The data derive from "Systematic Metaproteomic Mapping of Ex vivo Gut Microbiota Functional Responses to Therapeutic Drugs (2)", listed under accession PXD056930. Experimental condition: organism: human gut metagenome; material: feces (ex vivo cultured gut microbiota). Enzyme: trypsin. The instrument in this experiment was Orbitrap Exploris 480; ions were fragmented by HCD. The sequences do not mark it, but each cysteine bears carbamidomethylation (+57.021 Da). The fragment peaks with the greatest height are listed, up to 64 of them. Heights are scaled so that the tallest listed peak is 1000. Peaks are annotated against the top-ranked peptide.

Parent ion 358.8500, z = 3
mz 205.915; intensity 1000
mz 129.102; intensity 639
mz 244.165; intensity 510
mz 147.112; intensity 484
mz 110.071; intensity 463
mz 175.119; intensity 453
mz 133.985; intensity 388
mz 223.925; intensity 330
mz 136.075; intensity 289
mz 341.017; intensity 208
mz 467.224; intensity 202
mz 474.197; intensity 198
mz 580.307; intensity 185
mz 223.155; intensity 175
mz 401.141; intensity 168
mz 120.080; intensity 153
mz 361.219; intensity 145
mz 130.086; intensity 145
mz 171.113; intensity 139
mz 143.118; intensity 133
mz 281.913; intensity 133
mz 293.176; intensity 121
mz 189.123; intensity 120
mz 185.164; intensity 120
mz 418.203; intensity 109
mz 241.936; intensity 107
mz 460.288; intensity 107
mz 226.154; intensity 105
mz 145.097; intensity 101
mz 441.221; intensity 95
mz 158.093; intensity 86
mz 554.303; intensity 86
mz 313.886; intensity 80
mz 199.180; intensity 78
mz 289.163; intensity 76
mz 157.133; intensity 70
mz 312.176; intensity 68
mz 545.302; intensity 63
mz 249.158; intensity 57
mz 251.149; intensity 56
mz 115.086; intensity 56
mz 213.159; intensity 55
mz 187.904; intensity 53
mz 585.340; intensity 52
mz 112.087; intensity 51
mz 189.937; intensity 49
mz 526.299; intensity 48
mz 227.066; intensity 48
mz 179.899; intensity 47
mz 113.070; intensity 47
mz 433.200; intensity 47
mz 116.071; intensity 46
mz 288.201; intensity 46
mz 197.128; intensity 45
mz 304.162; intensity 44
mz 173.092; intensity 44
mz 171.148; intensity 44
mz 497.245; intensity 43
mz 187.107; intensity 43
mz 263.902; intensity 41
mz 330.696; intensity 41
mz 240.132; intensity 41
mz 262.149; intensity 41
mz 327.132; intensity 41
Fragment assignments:
175.119: y1
289.163: y2
418.203: y3
226.154: b2
526.299: b6
158.093: y1-NH3
112.087: R-NH3 immonium
Top candidate: KPATAGMENR (confidence 90%)
Formula: C43H75N15O15S | Theoretical neutral mass: 1073.5288 Da | Mass error: -0.6 ppm | Share of listed intensity explained: 10% | Bond coverage: 5 of 9 | Measured neutral mass: 1073.528 Da